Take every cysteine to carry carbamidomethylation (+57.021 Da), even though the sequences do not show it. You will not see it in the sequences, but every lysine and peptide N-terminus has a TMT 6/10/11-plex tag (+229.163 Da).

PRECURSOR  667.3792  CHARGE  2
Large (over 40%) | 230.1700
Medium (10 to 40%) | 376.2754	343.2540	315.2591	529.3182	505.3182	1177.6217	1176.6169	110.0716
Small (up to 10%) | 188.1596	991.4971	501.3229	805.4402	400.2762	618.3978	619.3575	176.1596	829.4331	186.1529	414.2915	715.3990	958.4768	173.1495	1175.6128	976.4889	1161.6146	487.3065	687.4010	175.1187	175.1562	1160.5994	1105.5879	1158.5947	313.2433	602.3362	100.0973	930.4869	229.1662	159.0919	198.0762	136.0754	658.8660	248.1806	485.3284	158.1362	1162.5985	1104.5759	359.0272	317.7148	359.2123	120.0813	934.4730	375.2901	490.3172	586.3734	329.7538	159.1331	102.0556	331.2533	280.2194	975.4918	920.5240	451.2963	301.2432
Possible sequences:
- LGEWNEK 99%
Chemical formula: C55[13C]8H98N12[15N]2O17; Error: -0.4 ppm; Share of listed intensity explained: 67%; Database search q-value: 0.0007; Taxon: Mus musculus; Observed mass: 1332.744 Da; Residues whose order the peaks leave open: none
Annotated peaks: 376.2754 -> y1 | 505.3182 -> y2 | 619.3575 -> y3 | 805.4402 -> y4 | 934.4730 -> y5 | 991.4971 -> y6 | 343.2540 -> b1 | 400.2762 -> b2 | 529.3182 -> b3 | 715.3990 -> b4 | 829.4331 -> b5 | 958.4768 -> b6 | 487.3065 -> y2-H2O | 602.3362 -> y3-NH3 | 315.2591 -> a1 | 501.3229 -> a3 | 687.4010 -> a4 | 930.4869 -> a6 | 658.8660 -> parent-NH3^2 | 102.0556 -> imm(E) | 159.0919 -> imm(W) | 230.1700 -> intact tag

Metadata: The biological material was derived from Mus musculus. The sample: strain: C57BL/6 background; material: tibialis anterior muscle; health: mixed: healthy and Duchenne muscular dystrophy models; multiplexed genotypes: wild type, mdx, mdx52 (3 mice each); fraction: IEF fraction 56. The sample was digested using trypsin. Mass spectrometer: Q Exactive. Fragmentation method: HCD.